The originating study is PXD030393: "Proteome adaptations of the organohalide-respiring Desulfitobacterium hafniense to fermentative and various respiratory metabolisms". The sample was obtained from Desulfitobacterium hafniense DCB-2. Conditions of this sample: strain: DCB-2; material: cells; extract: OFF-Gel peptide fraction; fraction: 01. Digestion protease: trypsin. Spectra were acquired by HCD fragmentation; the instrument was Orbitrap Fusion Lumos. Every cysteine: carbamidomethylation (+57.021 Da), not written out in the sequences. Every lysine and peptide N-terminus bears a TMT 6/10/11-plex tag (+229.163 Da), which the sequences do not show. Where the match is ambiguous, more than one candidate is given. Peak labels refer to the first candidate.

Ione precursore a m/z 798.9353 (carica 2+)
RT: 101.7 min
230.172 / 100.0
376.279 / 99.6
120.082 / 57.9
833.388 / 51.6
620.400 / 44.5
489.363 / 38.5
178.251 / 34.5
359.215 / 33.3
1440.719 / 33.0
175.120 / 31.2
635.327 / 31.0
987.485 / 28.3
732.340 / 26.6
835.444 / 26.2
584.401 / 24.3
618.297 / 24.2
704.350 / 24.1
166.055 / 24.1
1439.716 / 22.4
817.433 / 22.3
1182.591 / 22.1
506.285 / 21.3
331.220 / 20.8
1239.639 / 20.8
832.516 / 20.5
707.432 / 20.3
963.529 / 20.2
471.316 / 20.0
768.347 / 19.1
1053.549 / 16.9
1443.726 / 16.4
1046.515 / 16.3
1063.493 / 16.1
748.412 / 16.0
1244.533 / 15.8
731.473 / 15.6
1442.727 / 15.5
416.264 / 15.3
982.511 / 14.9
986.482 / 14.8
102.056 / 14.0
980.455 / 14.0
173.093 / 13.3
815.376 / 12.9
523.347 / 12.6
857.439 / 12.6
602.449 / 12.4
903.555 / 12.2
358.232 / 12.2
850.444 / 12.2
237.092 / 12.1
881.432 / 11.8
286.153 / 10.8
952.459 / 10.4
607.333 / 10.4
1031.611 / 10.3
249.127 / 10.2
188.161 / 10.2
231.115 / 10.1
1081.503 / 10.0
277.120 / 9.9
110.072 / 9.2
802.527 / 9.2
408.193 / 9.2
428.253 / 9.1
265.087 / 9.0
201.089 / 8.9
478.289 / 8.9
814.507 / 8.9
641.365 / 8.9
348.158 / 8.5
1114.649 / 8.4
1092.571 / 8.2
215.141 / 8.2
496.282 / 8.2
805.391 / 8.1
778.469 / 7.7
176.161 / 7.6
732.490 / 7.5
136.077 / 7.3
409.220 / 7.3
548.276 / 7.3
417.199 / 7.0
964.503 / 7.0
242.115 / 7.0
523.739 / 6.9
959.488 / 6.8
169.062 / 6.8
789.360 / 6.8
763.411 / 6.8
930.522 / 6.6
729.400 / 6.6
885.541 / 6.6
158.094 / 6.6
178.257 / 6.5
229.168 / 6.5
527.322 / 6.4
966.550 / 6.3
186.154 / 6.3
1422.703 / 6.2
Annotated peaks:
y1 166.055
y2 237.092
y11 1239.639
b1 358.232
b2 471.316
b3 584.401
b4 731.473
b5 832.516
b6 903.555
b7 1031.611
y2-CH4SO 173.093
b5-H2O 814.507
b6-H2O 885.541
b8-H2O 1114.649
Imm-E 102.056
Imm-F 120.082
cleaved tag 230.172
Proposed peptides:
  QLIFTAQTVEAM[Oxidation]: strong, 90%
Modified residues: oxidation on M12
Molecular formula: C68[13C]4H118N15[15N]O22S
Intensity explained: 23%
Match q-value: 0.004
Species: Desulfitobacterium hafniense
Measured neutral mass: 1595.856 Da
Order not fixed by the main ion series: T8-E10